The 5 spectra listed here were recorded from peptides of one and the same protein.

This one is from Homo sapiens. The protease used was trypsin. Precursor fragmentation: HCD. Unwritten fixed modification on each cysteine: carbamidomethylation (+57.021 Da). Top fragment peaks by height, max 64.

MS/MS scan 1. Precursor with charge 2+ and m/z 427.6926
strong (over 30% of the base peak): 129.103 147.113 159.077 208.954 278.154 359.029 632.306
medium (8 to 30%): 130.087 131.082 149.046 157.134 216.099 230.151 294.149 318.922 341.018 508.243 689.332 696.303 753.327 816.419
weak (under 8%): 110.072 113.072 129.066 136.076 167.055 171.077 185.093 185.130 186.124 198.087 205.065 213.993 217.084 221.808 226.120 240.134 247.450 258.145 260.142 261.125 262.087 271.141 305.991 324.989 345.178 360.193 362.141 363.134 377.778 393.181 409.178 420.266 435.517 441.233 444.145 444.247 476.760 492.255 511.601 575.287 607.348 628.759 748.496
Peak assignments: 147.113 y1+, 278.154 y2+, 393.181 y3+, 492.255 y4+, 696.303 y6+, 753.327 y7+, 159.077 b2+, 216.099 b3+, 363.134 b4+, 129.103 y1-H2O+, 130.087 y1-NH3+, 260.142 y2-H2O+, 261.125 y2-NH3+, 575.287 y5-CH4SO+, 632.306 y6-CH4SO+, 689.332 y7-CH4SO+, 198.087 b3-H2O+, 131.082 a2+, 262.087 internal GGM(ox), 362.141 internal M(ox)VD
Peptide call: TGGM(ox)VDMK [95%]

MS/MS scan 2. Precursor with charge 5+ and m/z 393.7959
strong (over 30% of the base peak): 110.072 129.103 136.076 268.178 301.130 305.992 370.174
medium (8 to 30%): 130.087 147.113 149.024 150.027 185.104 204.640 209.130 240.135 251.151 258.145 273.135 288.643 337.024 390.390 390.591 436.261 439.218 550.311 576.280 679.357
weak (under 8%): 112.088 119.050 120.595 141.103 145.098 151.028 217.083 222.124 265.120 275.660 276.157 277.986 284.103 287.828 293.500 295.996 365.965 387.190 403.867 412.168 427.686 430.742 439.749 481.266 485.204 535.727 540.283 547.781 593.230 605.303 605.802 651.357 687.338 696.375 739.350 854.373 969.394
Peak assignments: 147.113 y1+, 276.157 y2+, 439.218 y3+, 576.280 y4+, 288.643 y4++, 739.350 y5+, 370.174 y5++, 854.373 y6+, 427.686 y6++, 969.394 y7+, 485.204 y7++, 535.727 y8++, 696.375 b6+, 129.103 y1-H2O+, 130.087 y1-NH3+, 258.145 y2-H2O+, 268.178 b2-NH3+, 436.261 b4-NH3+, 550.311 b5-NH3+, 275.660 b5-NH3++, 679.357 b6-NH3+, 439.749 b8-NH3++, 547.781 b10-NH3++, 605.303 b11-NH3++, 390.390 p-NH3^5, 217.083 internal TD, 273.135 internal YH-CO, 301.130 internal YH, 540.283 internal PANEK, 110.072 H immonium, 112.088 R-NH3 immonium, 136.076 Y immonium, 390.591 p-NH3^5 iso1, 605.802 b11-NH3++ iso1
Peptide call: KRPANEKATDDYHYEK [99%]

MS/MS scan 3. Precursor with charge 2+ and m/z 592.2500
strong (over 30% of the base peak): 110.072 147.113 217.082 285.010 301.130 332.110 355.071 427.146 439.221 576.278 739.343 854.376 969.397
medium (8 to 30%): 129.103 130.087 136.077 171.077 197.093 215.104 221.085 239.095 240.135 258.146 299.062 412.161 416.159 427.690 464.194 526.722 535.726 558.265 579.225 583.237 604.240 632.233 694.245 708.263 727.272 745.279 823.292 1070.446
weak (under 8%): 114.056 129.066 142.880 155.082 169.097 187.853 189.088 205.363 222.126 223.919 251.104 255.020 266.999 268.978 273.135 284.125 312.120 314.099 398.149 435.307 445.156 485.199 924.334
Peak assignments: 147.113 y1+, 439.221 y3+, 576.278 y4+, 739.343 y5+, 854.376 y6+, 427.690 y6++, 969.397 y7+, 485.199 y7++, 1070.446 y8+, 535.726 y8++, 114.056 b1+, 215.104 b2+, 445.156 b4+, 745.279 b6+, 129.103 y1-H2O+, 130.087 y1-NH3+, 258.146 y2-H2O+, 558.265 y4-H2O+, 526.722 y8-H2O++, 197.093 b2-H2O+, 312.120 b3-H2O+, 427.146 b4-H2O+, 727.272 b6-H2O+, 189.088 internal TD-CO, 217.082 internal TD, 273.135 internal YH-CO, 301.130 internal YH, 314.099 internal TDD-H2O, 332.110 internal TDD, 416.159 internal DYH, 464.194 internal YHY, 579.225 internal DYHY, 110.072 H immonium, 136.077 Y immonium
Peptide call: (ac)-ATDDYHYEK [99%]

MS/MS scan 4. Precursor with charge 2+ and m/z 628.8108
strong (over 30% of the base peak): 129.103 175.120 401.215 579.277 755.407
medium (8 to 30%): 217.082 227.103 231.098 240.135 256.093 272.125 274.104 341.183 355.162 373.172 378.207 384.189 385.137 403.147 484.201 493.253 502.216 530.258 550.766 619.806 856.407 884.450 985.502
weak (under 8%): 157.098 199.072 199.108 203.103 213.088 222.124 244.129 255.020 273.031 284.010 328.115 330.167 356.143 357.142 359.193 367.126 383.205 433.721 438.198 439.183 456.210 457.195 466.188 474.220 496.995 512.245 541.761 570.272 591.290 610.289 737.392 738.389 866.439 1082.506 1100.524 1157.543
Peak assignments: 175.120 y1+, 401.215 y3+, 530.258 y4+, 755.407 y6+, 378.207 y6++, 884.450 y7+, 985.502 y8+, 493.253 y8++, 1100.524 y9+, 550.766 y9++, 1157.543 y10+, 579.277 y10++, 157.098 b2+, 272.125 b3+, 373.172 b4+, 502.216 b5+, 856.407 b8+, 1082.506 b10+, 383.205 y3-H2O+, 384.189 y3-NH3+, 512.245 y4-H2O+, 610.289 y5-NH3+, 737.392 y6-H2O+, 866.439 y7-H2O+, 433.721 y7-H2O++, 570.272 y10-H2O++, 355.162 b4-H2O+, 484.201 b5-H2O+, 129.103 a2+, 244.129 a3+, 474.220 a5+, 619.806 p-H2O++, 199.072 internal DT-H2O, 199.108 internal PE-CO, 203.103 internal TE-CO, 213.088 internal TE-H2O, 217.082 internal DT, 227.103 internal PE, 231.098 internal TE, 256.093 internal GDT-H2O, 274.104 internal GDT, 341.183 internal TEK-H2O, 359.193 internal TEK, 403.147 internal GDTE
Peptide call: VGDTEKPEPER [98%]

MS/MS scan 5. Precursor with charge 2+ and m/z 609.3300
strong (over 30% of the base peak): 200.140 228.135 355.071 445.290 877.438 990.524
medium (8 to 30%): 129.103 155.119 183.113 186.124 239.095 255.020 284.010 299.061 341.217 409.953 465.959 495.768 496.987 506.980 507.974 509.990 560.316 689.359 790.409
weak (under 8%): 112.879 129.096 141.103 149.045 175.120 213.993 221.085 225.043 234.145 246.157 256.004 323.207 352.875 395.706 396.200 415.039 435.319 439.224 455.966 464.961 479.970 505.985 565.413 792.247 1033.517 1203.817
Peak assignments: 175.120 y1+, 246.157 y2+, 445.290 y4+, 560.316 y5+, 689.359 y6+, 790.409 y7+, 395.706 y7++, 877.438 y8+, 439.224 y8++, 990.524 y9+, 495.768 y9++, 228.135 b2+, 341.217 b3+, 323.207 b3-H2O+, 200.140 a2+
Peptide call: NIISTEDAKAR [99%]

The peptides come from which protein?
Splicing factor C9orf78 (C9orf78, Q9NZ63).

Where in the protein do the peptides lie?
TGGMVDMK (73-80), NIISTEDAKAR (186-196), VGDTEKPEPER (250-260), KRPANEKATDDYHYEK (266-281), ATDDYHYEK (273-281).

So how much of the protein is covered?
Of the 289 residues in the protein, the peptides cover 46, or 16%.